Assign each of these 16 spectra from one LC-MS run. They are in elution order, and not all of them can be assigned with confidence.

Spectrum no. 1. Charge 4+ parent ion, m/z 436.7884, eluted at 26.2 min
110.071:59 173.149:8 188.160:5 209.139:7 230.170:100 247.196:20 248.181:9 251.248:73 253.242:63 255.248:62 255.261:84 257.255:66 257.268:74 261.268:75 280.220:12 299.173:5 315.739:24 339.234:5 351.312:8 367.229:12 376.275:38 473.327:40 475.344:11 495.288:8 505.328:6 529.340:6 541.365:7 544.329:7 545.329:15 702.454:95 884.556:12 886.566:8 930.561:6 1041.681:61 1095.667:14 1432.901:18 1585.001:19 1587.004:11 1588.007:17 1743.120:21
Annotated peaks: 230.170 = cleaved tag; 376.275 = y1; 473.327 = y2; 702.454 = b2; 1041.681 = y5; 1743.120 = precursor
Likeliest peptide: [TMT6plex]-K[TMT6plex]DPNK[TMT6plex]PK[TMT6plex] picked at isotope +1 - 0.95
Modifications: a TMT 6/10/11-plex tag on the N-terminus, a TMT 6/10/11-plex tag on K1, a TMT 6/10/11-plex tag on K5 and a TMT 6/10/11-plex tag on K7
Measured neutral mass: 1743.124 Da (M+1 peak)

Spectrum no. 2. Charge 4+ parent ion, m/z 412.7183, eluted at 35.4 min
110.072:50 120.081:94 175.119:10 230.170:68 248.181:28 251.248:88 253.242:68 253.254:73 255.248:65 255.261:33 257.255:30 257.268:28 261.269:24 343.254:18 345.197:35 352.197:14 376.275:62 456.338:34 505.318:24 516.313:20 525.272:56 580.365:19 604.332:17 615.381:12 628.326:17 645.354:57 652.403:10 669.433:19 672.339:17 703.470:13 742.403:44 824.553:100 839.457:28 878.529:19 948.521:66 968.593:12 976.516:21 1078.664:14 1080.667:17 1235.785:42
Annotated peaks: 110.072 = Imm-H; 120.081 = Imm-F; 230.170 = cleaved tag; 345.197 = b1; 376.275 = y1; 525.272 = y2; 628.326 = b4-NH3; 645.354 = b4; 672.339 = y3; 742.403 = b5; 839.457 = b6; 948.521 = a7; 976.516 = b7
Likeliest peptide: [+229.1629]-N[+0.9840]GSRPPHFC[+45.9877]K[+229.1629] - 0.90
Measured neutral mass: 1646.844 Da

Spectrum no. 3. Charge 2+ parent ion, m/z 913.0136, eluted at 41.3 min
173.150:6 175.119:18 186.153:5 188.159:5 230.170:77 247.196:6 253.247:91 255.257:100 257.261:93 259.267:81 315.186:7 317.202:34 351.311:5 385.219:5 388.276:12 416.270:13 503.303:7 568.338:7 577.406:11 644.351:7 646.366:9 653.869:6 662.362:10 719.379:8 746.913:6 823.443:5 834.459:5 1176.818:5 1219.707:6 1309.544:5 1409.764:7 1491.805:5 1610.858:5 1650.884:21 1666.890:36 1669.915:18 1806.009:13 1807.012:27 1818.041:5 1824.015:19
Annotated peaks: 175.119 = y1; 230.170 = cleaved tag; 317.202 = b1; 385.219 = y3-NH3; 388.276 = a2; 416.270 = b2; 503.303 = b3; 662.362 = y5; 719.379 = b5; 1409.764 = y10; 1491.805 = y11-NH3
Likeliest peptide: [TMT6plex]-SVSSESK[TMT6plex]P[Oxidation]FNLR - 0.70 or other - 0.30
Measured neutral mass: 1824.013 Da

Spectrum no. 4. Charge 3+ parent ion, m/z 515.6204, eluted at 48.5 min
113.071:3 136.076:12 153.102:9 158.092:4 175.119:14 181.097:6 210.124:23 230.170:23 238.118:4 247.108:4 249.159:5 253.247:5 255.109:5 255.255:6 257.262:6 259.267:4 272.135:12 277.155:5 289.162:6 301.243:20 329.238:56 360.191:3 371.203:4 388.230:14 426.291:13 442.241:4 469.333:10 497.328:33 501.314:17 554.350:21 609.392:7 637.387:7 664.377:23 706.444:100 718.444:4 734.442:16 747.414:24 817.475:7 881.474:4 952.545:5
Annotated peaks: 136.076 = Imm-Y; 153.102 = T[Dehydrated]P-CO internal; 158.092 = y1-NH3; 175.119 = y1; 181.097 = T[Dehydrated]P internal; 230.170 = cleaved tag; 238.118 = GT[Dehydrated]P internal; 249.159 = YL-CO internal; 272.135 = y2-NH3; 277.155 = YL internal; 289.162 = y2; 301.243 = a1; 329.238 = b1; 371.203 = y3-NH3; 388.230 = y3; 426.291 = b2; 469.333 = a3; 497.328 = b3; 501.314 = y4; 554.350 = b4; 609.392 = a5; 637.387 = b5; 664.377 = y5; 706.444 = a6; 734.442 = b6; 747.414 = y6-CH4SO; 817.475 = b7-CH4SO; 881.474 = b7
Likeliest peptide: [TMT6plex]-VPAGT[Dehydrated]PM[Oxidation]YLVNR - 0.85 or [TMT6plex]-VPAGT[Dehydrated]P[Oxidation]MYLVNR - 0.05
These differ only in where the modification sits.
Modifications: a TMT 6/10/11-plex tag on the N-terminus, dehydration on T5 and oxidation on M7
Taxon: Pisum sativum
Measured neutral mass: 1543.839 Da

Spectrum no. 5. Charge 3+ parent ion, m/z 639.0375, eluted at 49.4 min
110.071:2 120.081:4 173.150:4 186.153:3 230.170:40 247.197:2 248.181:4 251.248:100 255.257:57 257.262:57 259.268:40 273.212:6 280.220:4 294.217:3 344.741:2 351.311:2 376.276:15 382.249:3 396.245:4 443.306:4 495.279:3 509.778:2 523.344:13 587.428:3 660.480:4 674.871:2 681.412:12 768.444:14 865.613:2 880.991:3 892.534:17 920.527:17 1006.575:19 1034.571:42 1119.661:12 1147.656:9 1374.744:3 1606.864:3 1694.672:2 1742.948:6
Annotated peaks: 120.081 = Imm-F; 230.170 = cleaved tag; 294.217 = b1^2+; 344.741 = b2^2+; 376.276 = y1; 396.245 = b3^2+; 523.344 = y2; 587.428 = b1; 660.480 = a2; 681.412 = y4; 768.444 = y5; 892.534 = a4; 920.527 = b4; 1006.575 = a5; 1034.571 = b5; 1119.661 = a6; 1147.656 = b6; 1374.744 = b9-H2O
Likeliest peptide: [+229.1629]-K[+229.1629]TCENLSGTFK[+229.1629] - 0.90
Measured neutral mass: 1914.091 Da

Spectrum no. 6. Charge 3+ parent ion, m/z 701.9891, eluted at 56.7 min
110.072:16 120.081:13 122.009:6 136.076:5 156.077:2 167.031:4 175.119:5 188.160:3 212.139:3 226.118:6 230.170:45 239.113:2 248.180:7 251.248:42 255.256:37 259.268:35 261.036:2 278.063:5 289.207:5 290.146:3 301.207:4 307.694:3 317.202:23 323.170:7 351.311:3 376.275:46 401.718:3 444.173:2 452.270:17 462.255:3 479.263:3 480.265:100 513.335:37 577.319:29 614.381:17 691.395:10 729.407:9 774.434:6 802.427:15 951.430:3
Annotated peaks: 110.072 = Imm-H; 120.081 = Imm-F; 136.076 = Imm-Y; 226.118 = PQ internal; 230.170 = cleaved tag; 239.113 = TH internal; 278.063 = QC[+45.9877] internal; 289.207 = a1; 307.694 = y3^2+; 317.202 = b1; 323.170 = PPQ internal; 376.275 = y1; 452.270 = a2; 462.255 = b2-H2O; 480.265 = b2; 513.335 = y2; 577.319 = b3; 614.381 = y3; 729.407 = y4; 774.434 = a5; 802.427 = b5; 951.430 = b6
Likeliest peptide: [+229.1629]-SYPPQC[+45.9877]QC[+45.9877]FDTHK[+229.1629] - 0.90
Measured neutral mass: 2102.945 Da

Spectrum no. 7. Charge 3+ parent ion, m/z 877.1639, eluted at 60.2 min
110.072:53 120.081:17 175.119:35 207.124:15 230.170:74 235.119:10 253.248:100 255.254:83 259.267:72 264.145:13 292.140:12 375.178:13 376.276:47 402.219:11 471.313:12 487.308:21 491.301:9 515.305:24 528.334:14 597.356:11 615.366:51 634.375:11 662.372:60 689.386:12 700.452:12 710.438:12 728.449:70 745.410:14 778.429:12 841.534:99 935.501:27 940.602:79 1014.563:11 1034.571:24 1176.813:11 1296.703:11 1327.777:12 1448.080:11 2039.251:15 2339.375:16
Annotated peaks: 110.072 = Imm-H; 230.170 = cleaved tag; 292.140 = PGH internal; 376.276 = y1; 471.313 = b3; 491.301 = y2; 528.334 = b4; 597.356 = b5-H2O; 615.366 = b5; 700.452 = a6; 710.438 = b6-H2O; 728.449 = b6; 841.534 = b7; 935.501 = y7; 940.602 = b8; 1034.571 = y8; 1296.703 = y10
Likeliest peptide: [TMT6plex]-IGAGSLLVPGHTYVVGTGTQDK[TMT6plex] picked at isotope +1 - 0.99
Modifications: a TMT 6/10/11-plex tag on the N-terminus and a TMT 6/10/11-plex tag on K22
Taxon: Pisum sativum
Measured neutral mass: 2628.470 Da (M+1 peak)

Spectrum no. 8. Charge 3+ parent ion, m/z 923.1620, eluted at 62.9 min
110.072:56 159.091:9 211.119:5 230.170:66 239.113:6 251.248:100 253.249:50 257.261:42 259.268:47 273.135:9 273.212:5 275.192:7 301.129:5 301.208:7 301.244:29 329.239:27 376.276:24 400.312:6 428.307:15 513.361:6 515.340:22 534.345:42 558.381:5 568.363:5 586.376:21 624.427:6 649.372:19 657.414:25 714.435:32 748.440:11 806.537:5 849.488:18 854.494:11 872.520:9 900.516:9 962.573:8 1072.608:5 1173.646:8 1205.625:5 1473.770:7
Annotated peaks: no assignments
Likeliest peptide: no confident match
Measured neutral mass: 2766.464 Da

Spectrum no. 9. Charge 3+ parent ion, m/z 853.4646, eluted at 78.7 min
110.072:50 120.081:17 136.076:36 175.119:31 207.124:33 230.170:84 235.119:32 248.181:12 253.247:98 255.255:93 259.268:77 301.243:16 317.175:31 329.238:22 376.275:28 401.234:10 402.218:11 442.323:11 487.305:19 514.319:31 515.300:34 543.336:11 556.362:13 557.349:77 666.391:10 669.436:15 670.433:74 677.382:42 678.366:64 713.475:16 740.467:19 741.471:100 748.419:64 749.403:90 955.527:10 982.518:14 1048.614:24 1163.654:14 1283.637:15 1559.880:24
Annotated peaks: 110.072 = Imm-H; 136.076 = Imm-Y; 175.119 = y1; 230.170 = cleaved tag; 401.234 = b2; 514.319 = b3; 677.382 = b4; 748.419 = b5; 1048.614 = y9
Likeliest peptide: [TMT6plex]-NGIYAPHWNIN[Deamidated]ANSLLYVIR - 0.40 or [TMT6plex]-NGIYAPHWN[Deamidated]INANSLLYVIR - 0.35 or [TMT6plex]-N[Deamidated]GIYAPHWNINANSLLYVIR - 0.10 or other - 0.15
These differ only in where the modification sits.
Measured neutral mass: 2557.372 Da

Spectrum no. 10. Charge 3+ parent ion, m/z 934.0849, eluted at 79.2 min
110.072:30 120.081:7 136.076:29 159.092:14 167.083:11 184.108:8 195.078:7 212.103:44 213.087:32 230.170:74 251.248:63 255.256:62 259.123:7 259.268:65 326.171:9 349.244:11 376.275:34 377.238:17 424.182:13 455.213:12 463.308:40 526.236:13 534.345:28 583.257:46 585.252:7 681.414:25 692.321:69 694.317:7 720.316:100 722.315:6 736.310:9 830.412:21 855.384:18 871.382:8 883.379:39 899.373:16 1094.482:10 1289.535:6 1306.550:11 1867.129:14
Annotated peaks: no assignments
Likeliest peptide: unassigned
Measured neutral mass: 2799.233 Da

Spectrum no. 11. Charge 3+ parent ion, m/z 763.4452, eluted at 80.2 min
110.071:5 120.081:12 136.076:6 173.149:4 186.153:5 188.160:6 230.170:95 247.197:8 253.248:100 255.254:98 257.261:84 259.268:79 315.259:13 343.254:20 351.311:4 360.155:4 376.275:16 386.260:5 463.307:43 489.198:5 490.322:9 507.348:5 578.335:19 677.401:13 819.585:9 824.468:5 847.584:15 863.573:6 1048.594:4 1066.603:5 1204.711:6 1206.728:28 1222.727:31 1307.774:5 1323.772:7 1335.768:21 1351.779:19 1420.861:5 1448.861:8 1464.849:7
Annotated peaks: 120.081 = Imm-F; 230.170 = cleaved tag; 315.259 = a1; 343.254 = b1; 376.275 = y1; 463.307 = y2; 490.322 = b2; 578.335 = y3; 677.401 = y4; 819.585 = a3; 824.468 = y5; 847.584 = b3; 1048.594 = y7-H2O; 1066.603 = y7; 1204.711 = b6-H2O; 1222.727 = b6; 1323.772 = a7; 1351.779 = b7; 1464.849 = b8
Likeliest peptide: [TMT6plex]-LFK[TMT6plex]P[Oxidation]FDELFVDSK[TMT6plex] - 0.70 or other - 0.30
Measured neutral mass: 2287.314 Da

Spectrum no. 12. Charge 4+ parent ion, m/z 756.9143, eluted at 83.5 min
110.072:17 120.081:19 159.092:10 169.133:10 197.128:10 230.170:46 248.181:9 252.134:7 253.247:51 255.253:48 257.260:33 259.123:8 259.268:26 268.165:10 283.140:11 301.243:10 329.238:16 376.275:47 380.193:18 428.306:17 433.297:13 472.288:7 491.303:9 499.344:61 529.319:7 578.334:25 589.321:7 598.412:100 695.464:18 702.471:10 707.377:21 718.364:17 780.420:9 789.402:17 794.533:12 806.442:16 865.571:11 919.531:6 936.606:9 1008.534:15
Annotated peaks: 110.072 = Imm-H; 120.081 = Imm-F; 230.170 = cleaved tag; 376.275 = y1; 589.321 = b3; 702.471 = y4; 718.364 = b4; 789.402 = b5; 1008.534 = precursor^3+
Likeliest peptide: [TMT6plex]-DMLEAITFSNM[Oxidation]YAPEHLIINVK[TMT6plex] picked at isotope +1 - 0.35 or [TMT6plex]-DMLEAITFSNMYAPEH[Oxidation]LIINVK[TMT6plex] picked at isotope +1 - 0.10 or [TMT6plex]-DMLEAITFSNMYAP[Oxidation]EHLIINVK[TMT6plex] picked at isotope +1 - 0.05 or other - 0.50
These differ only in where the modification sits.
Measured neutral mass: 3023.628 Da (M+1 peak)

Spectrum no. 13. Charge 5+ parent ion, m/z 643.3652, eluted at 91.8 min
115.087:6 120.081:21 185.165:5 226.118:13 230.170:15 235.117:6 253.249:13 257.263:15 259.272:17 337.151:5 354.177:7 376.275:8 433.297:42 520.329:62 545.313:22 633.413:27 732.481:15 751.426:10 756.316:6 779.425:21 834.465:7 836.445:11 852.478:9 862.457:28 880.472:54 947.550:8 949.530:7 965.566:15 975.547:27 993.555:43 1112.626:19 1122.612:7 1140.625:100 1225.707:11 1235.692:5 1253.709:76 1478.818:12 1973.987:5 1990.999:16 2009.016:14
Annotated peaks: 120.081 = Imm-F; 226.118 = PQ internal; 230.170 = cleaved tag; 235.117 = PH internal; 354.177 = PQQ internal; 376.275 = y1; 433.297 = y2; 520.329 = y3; 545.313 = b2; 633.413 = y4; 732.481 = y5; 751.426 = a4; 779.425 = b4; 852.478 = a5; 862.457 = b5-H2O; 880.472 = b5; 965.566 = a6; 975.547 = b6-H2O; 993.555 = b6; 1112.626 = a7; 1122.612 = b7-H2O; 1140.625 = b7; 1225.707 = a8; 1235.692 = b8-H2O; 1253.709 = b8; 1478.818 = b10; 1990.999 = b15-H2O; 2009.016 = b15
Likeliest peptide: [TMT6plex]-SK[Succinyl]PHTIFLPQQTDADFILVVLSGK[TMT6plex] - 0.90
Modifications: a TMT 6/10/11-plex tag on the N-terminus, succinylation on K2 and a TMT 6/10/11-plex tag on K24
Measured neutral mass: 3211.790 Da

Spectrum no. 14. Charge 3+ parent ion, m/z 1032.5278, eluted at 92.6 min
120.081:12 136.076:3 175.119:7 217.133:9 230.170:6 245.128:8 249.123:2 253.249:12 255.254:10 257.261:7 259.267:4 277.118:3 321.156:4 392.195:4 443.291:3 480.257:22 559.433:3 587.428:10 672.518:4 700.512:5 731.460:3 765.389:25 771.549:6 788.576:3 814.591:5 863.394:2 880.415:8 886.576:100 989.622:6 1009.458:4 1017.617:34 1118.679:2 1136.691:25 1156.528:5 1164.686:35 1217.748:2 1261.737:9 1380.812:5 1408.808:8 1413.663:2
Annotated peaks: 120.081 = Imm-F; 136.076 = Imm-Y; 175.119 = y1; 230.170 = cleaved tag; 249.123 = FE-CO internal; 277.118 = FE internal; 321.156 = y2-NH3; 392.195 = y3-NH3; 480.257 = y4; 559.433 = a1; 587.428 = b1; 672.518 = a2; 700.512 = b2; 765.389 = y7; 771.549 = b3; 886.576 = b4; 989.622 = a5; 1017.617 = b5; 1136.691 = a6; 1164.686 = b6
Likeliest peptide: [TMT6plex]-K[TMT6plex]IADMFP[Oxidation]FFEGTVFEN[Ammonia-loss]GIDAAYR - 0.40 or other - 0.60
Measured neutral mass: 3094.562 Da

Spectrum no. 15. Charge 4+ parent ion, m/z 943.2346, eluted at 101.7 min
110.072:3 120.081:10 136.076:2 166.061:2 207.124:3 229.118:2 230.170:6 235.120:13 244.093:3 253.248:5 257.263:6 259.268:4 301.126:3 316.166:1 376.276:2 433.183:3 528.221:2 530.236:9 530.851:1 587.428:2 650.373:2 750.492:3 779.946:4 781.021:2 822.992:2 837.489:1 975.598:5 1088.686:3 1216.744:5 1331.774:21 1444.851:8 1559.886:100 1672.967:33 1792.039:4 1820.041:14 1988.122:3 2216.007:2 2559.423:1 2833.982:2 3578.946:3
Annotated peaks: 110.072 = Imm-H; 120.081 = Imm-F; 136.076 = Imm-Y; 207.124 = PH-CO internal; 229.118 = DL internal; 230.170 = cleaved tag; 235.120 = PH internal; 244.093 = QD internal; 433.183 = y3; 530.236 = y4; 587.428 = b1; 750.492 = b2; 975.598 = b4; 1088.686 = b5; 1216.744 = b6; 1331.774 = b7; 1444.851 = b8; 1559.886 = b9; 1672.967 = b10; 1792.039 = a11; 1820.041 = b11; 1988.122 = b13-H2O
Likeliest peptide: [+229.1629]-K[+229.1629]YPQLQDLDLFVSC[+45.9877]VEINEGALM[+15.9949]LPHYN - 0.90
Measured neutral mass: 3768.909 Da

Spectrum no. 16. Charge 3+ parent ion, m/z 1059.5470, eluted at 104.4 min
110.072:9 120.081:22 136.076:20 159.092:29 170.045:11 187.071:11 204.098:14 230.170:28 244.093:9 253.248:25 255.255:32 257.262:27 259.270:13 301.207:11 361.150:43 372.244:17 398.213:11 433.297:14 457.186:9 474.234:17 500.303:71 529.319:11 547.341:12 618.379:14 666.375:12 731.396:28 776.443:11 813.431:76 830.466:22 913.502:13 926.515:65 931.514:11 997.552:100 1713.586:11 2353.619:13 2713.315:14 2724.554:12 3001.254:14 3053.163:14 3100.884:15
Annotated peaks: 159.092 = Imm-W; 230.170 = cleaved tag; 433.297 = y2; 529.319 = b3; 547.341 = y3; 618.379 = y4; 731.396 = b5; 776.443 = y6; 830.466 = b6; 913.502 = b7-H2O; 931.514 = b7
Likeliest peptide: [TMT6plex]-LADAMVTWIESWDELNPAGASAANGK[TMT6plex] picked at isotope +1 - 0.90
Modifications: a TMT 6/10/11-plex tag on the N-terminus and a TMT 6/10/11-plex tag on K26
Taxon: Pisum sativum
Measured neutral mass: 3175.619 Da (M+1 peak)

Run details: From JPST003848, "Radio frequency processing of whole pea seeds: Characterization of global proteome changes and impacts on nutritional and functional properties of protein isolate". Species of origin: Lathyrus oleraceus subsp. oleraceus. The sample: material: seed protein isolate. The protease used was trypsin. The spectra were recorded on Q Exactive.